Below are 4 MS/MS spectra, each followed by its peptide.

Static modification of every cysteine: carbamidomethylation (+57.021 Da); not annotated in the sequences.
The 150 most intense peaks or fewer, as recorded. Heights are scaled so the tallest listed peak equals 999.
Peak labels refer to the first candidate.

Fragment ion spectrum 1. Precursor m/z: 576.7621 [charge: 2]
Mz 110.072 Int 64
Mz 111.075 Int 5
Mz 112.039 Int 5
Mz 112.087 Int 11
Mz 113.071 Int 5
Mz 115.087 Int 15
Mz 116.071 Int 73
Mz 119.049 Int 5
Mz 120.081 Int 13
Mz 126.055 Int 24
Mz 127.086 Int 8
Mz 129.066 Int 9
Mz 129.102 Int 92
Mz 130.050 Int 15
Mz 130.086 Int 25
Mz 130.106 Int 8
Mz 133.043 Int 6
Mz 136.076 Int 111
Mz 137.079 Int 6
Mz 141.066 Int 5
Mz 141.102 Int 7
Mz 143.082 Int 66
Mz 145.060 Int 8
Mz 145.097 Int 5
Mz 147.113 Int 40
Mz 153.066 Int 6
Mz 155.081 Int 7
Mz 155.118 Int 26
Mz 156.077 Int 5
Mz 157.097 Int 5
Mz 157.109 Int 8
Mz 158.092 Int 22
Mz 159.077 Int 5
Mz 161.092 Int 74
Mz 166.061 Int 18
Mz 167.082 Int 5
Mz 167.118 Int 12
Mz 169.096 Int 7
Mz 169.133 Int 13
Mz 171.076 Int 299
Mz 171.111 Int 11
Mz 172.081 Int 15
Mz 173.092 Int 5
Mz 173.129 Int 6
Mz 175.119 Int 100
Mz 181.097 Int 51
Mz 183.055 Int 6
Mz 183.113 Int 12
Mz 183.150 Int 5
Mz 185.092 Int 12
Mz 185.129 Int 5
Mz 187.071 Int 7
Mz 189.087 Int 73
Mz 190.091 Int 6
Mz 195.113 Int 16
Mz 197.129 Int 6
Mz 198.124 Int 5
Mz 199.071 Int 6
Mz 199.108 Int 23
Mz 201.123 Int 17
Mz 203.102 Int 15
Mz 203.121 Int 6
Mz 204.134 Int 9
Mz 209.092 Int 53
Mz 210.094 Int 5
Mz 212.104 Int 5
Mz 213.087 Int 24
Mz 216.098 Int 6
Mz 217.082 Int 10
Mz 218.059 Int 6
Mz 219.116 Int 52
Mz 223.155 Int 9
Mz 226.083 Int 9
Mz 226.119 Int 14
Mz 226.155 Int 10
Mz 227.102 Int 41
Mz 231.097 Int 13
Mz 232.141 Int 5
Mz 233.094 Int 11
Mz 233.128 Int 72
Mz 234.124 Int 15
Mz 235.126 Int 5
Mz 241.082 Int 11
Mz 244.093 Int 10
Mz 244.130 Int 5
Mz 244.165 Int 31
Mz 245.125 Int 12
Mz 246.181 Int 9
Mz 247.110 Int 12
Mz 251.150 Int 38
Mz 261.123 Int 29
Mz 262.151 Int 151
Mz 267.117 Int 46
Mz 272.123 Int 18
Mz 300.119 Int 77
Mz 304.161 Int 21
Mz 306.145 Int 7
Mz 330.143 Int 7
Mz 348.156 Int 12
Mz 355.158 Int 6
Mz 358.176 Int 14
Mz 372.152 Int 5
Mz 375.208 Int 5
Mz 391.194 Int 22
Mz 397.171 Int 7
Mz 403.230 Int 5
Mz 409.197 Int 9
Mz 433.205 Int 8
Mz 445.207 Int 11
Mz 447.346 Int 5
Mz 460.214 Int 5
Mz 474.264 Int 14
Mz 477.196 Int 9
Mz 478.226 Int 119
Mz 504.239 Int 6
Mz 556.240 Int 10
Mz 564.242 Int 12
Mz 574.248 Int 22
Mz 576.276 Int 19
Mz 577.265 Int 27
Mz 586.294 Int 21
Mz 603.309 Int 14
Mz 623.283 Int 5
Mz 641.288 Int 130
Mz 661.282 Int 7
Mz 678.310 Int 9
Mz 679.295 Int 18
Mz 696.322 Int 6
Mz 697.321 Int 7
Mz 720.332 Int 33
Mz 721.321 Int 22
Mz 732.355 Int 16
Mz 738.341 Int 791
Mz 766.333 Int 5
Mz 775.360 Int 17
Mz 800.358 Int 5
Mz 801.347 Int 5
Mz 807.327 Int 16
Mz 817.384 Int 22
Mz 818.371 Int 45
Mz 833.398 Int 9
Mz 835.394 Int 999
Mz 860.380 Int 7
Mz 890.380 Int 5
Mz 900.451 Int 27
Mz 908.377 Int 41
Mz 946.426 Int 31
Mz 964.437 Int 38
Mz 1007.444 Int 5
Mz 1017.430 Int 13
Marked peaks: 112.087 is immonium R-NH3 | 136.076 is immonium Y | 137.079 is immonium Y M+1 | 157.109 is y1-H2O | 158.092 is y1-NH3 | 161.092 is a2 | 167.118 is internal-PP-CO | 171.076 is b2-H2O | 172.081 is b2-H2O M+1 | 175.119 is y1 | 189.087 is b2 | 190.091 is b2 M+1 | 195.113 is internal-PP | 199.071 is internal-SE-H2O | 199.108 is internal-EP-CO | 203.102 is internal-TE-CO | 209.092 is internal-EP-H2O | 210.094 is internal-EP-H2O M+1 | 213.087 is internal-TE-H2O | 217.082 is internal-SE | 227.102 is internal-EP | 231.097 is internal-TE | 233.128 is internal-PY-CO | 245.125 is y2-NH3 | 261.123 is internal-PY | 262.151 is y2 | 300.119 is b3-H2O | 330.143 is internal-PYS-H2O | 348.156 is internal-PYS | 358.176 is internal-PPY | 391.194 is y3 | 397.171 is b4-H2O | 409.197 is y7-H2O 2+ | 445.207 is internal-PPYS | 460.214 is y4-H2O | 477.196 is internal-PYSE | 478.226 is y4 | 574.248 is internal-PPYSE | 623.283 is y5-H2O | 641.288 is y5 | 661.282 is internal-PPYSES | 720.332 is y6-H2O | 721.321 is y6-NH3 | 738.341 is y6 | 817.384 is y7-H2O | 818.371 is y7-NH3 | 835.394 is y7 | 946.426 is y8-H2O | 964.437 is y8
Match: STEPPYSESR 99%

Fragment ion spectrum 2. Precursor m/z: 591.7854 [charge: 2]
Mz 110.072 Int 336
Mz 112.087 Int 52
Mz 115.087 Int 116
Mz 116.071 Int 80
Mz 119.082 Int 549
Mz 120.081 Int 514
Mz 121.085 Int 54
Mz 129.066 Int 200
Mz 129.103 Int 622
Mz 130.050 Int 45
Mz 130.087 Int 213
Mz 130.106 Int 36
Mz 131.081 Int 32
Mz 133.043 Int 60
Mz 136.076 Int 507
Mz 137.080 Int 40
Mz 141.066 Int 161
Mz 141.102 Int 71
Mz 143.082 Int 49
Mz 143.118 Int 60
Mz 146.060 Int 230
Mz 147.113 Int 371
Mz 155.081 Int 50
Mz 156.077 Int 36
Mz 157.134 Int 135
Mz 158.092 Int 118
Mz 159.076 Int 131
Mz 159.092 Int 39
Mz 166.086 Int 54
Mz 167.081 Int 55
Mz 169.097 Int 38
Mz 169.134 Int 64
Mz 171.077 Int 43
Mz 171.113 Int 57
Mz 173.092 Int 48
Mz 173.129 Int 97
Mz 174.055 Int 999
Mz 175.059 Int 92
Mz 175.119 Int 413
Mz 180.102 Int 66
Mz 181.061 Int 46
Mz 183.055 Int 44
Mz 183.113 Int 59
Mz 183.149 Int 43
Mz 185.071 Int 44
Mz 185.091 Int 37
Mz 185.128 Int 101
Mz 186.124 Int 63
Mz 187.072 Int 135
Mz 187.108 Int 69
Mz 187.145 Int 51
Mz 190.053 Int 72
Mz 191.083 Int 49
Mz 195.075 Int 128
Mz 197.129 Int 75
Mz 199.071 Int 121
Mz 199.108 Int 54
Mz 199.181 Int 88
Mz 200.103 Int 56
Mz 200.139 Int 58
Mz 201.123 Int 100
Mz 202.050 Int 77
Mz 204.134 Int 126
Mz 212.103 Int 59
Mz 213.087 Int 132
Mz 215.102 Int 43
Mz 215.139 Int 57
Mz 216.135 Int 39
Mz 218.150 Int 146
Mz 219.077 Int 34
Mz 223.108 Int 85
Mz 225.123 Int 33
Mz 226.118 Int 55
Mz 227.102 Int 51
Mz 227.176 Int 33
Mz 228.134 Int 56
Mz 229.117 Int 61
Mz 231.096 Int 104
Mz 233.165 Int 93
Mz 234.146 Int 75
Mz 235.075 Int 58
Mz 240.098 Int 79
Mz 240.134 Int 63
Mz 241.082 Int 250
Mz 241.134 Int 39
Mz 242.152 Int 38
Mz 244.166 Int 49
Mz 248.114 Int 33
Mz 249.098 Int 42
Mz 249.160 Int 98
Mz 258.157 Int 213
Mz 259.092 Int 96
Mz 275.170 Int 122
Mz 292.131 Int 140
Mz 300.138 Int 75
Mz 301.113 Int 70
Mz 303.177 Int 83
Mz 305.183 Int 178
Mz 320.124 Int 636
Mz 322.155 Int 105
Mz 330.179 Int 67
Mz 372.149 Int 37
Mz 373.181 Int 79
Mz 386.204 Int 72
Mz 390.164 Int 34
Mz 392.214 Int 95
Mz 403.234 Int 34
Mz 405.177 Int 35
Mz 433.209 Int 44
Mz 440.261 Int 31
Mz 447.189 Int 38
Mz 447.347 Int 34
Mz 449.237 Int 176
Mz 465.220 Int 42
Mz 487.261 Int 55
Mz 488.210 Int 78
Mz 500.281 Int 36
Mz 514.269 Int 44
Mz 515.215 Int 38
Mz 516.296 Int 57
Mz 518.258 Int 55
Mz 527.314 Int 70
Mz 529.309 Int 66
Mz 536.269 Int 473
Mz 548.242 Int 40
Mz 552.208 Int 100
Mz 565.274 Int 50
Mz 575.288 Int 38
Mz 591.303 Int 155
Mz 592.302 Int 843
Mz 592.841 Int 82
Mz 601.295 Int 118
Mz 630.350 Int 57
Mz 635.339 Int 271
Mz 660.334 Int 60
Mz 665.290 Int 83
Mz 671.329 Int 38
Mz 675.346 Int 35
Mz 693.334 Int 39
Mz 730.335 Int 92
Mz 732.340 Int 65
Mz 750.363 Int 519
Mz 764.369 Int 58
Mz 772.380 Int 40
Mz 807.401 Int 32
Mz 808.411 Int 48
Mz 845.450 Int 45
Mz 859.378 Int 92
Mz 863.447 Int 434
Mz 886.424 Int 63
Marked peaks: 129.103 is y1-H2O | 130.087 is y1-NH3 | 130.106 is y1-H2O M+1 | 147.113 is y1 | 159.092 is immonium W | 200.139 is y2-H2O | 201.123 is y2-NH3 | 218.150 is y2 | 225.123 is y5 2+ | 292.131 is a2 | 305.183 is y3 | 320.124 is b2 | 392.214 is y4 | 433.209 is b3 | 447.189 is internal-W[Dioxidation]ID | 449.237 is y5 | 518.258 is y6-H2O | 536.269 is y6 | 635.339 is y7 | 750.363 is y8 | 863.447 is y9
Match: TW[Dioxidation]IDVSGSSAK 90%

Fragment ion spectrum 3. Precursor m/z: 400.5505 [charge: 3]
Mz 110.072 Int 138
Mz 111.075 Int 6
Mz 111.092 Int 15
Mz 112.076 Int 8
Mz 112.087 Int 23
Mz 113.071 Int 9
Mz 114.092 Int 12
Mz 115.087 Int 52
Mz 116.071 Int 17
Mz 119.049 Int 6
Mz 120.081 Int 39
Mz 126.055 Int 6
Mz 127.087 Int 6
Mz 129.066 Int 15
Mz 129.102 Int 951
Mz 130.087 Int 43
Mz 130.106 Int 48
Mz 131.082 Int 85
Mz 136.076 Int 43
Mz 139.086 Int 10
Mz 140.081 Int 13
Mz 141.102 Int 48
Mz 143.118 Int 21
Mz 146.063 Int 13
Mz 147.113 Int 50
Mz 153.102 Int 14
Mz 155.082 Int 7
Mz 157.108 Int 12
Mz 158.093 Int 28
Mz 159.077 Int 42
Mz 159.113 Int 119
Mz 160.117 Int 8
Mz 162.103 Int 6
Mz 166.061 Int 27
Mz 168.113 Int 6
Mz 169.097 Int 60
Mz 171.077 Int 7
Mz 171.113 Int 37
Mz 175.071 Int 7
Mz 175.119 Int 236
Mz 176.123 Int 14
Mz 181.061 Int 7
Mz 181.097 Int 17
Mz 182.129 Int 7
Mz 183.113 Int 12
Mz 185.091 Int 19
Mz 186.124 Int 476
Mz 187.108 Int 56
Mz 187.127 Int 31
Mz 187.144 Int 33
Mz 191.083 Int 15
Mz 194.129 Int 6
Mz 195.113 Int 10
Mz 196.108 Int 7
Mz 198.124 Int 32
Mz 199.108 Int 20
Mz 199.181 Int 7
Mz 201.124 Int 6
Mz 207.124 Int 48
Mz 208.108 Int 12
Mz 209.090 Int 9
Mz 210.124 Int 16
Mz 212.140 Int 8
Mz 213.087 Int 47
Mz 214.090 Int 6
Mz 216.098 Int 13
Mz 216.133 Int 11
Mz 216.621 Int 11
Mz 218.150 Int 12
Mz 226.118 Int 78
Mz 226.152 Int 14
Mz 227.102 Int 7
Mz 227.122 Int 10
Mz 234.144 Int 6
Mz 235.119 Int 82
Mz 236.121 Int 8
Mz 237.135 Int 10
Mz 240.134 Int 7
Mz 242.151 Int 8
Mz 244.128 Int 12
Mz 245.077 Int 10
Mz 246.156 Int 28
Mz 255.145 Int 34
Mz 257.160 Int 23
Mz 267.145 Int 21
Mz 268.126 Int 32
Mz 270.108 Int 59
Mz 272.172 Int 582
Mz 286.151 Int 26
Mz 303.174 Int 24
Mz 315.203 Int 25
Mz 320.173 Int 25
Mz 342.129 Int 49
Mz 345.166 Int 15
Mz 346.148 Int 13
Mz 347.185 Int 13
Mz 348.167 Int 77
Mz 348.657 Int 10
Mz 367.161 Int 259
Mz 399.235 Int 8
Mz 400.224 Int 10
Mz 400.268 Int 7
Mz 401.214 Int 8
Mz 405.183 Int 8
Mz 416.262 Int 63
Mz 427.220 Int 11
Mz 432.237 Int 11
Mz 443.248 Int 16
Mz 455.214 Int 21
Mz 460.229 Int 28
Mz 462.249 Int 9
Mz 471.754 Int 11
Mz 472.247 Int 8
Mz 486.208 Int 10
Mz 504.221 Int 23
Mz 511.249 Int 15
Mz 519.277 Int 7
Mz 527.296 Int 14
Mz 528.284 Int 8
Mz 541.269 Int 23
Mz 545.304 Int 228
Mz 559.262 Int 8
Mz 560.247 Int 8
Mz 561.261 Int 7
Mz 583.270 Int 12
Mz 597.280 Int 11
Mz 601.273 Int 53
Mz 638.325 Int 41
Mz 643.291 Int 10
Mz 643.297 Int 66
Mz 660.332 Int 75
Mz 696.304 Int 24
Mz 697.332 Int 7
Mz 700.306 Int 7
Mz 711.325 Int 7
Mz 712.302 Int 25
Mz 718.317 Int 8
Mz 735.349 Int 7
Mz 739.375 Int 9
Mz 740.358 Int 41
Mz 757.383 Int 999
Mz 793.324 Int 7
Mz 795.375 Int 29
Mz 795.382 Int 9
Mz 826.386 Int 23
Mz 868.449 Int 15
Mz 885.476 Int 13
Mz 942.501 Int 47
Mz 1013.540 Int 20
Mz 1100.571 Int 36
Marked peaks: 112.087 is immonium R-NH3 | 157.108 is y1-H2O | 158.093 is y1-NH3 | 159.113 is a2 | 160.117 is a2 M+1 | 169.097 is b2-H2O | 175.119 is y1 | 176.123 is y1 M+1 | 187.108 is b2 | 216.098 is internal-SAG | 240.134 is b3-H2O | 257.160 is internal-AGK | 286.151 is y2-NH3 | 303.174 is y2 | 342.129 is internal-PDE | 416.262 is y3 | 443.248 is y7 2+ | 455.214 is internal-PDEL | 471.754 is y8 2+ | 527.296 is y4-H2O | 545.304 is y4 | 583.270 is internal-PDELQ | 660.332 is y5 | 739.375 is y6-H2O | 740.358 is y6-NH3 | 757.383 is y6 | 868.449 is y7-NH3 | 885.476 is y7 | 942.501 is y8 | 1013.540 is y9 | 1100.571 is y10
Match: VSAGKPDELQR 99%

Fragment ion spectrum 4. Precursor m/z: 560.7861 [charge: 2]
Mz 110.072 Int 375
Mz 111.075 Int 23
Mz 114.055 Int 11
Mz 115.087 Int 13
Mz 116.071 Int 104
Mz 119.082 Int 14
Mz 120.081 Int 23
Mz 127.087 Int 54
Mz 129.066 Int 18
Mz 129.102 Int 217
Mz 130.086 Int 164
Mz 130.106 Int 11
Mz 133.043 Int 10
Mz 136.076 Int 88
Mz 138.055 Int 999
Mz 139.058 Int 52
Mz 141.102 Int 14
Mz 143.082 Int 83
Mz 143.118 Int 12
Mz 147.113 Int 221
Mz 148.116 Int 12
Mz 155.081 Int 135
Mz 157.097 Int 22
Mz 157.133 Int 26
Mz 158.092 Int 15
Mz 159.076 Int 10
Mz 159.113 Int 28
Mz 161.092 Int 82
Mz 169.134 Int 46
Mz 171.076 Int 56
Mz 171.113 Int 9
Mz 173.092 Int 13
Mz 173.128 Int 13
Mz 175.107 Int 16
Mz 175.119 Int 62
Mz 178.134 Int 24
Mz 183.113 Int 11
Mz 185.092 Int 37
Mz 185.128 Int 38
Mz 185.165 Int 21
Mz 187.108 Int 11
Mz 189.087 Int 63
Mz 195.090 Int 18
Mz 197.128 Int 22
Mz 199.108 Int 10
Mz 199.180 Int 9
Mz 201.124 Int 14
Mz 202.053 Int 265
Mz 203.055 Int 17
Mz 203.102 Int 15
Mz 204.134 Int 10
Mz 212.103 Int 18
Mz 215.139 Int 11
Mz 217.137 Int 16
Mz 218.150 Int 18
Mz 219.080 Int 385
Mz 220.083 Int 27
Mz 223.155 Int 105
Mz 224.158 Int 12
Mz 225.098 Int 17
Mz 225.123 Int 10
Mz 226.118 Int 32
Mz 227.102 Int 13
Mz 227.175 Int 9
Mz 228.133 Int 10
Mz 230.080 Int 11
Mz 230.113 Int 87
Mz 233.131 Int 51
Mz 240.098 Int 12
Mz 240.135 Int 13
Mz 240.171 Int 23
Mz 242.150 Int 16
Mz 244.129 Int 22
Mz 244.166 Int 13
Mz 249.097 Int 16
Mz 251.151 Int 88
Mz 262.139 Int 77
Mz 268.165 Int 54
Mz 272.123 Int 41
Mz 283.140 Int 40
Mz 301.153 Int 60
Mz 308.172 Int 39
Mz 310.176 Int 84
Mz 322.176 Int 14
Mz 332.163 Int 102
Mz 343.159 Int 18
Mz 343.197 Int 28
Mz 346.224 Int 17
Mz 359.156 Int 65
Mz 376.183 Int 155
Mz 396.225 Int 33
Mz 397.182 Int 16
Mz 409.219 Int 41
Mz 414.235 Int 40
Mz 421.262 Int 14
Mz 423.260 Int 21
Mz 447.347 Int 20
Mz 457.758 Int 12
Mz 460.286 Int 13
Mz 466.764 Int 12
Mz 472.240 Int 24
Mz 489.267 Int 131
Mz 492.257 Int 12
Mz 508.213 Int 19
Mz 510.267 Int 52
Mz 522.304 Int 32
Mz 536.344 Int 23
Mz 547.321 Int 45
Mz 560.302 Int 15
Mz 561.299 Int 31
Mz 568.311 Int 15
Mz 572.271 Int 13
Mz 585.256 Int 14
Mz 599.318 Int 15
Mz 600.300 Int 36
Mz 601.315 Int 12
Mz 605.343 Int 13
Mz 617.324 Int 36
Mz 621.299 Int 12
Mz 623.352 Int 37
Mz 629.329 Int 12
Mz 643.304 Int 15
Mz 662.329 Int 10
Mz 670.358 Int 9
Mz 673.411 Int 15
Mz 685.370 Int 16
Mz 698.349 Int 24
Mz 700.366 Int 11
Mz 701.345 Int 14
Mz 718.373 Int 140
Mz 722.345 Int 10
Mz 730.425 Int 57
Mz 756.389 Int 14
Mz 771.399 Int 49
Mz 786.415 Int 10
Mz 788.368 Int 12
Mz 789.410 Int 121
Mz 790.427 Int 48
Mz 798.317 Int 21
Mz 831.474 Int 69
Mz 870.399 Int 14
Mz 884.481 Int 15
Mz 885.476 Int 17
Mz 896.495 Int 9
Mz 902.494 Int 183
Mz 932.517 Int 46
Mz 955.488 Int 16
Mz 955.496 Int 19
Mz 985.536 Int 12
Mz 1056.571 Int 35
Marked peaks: 129.102 is y1-H2O | 130.086 is y1-NH3 | 130.106 is y1-H2O M+1 | 147.113 is y1 | 148.116 is y1 M+1 | 155.081 is b2-CH4SO | 219.080 is b2 | 220.083 is b2 M+1 | 244.129 is y2-H2O | 262.139 is y2 | 268.165 is b3-CH4SO | 283.140 is internal-ATQ-H2O | 301.153 is internal-ATQ | 332.163 is b3 | 343.159 is internal-LND | 343.197 is internal-TQL | 359.156 is y3-NH3 | 376.183 is y3 | 414.235 is internal-LATQ | 472.240 is y4-NH3 | 489.267 is y4 | 568.311 is b6-CH4SO | 599.318 is y5-H2O | 600.300 is y5-NH3 | 617.324 is y5 | 700.366 is y6-H2O | 701.345 is y6-NH3 | 718.373 is y6 | 771.399 is y7-H2O | 789.410 is y7 | 884.481 is y8-H2O | 885.476 is y8-NH3 | 902.494 is y8 | 985.536 is y9-CH4SO
Match: AM[Oxidation]LATQLNDK 99%

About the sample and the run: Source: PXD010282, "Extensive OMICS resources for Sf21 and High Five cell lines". The study's record names Spodoptera frugiperda and Trichoplusia ni. Proteolytic enzyme: trypsin. Processing: isotope clusters collapsed and converted to charge 1; other peaks left as measured.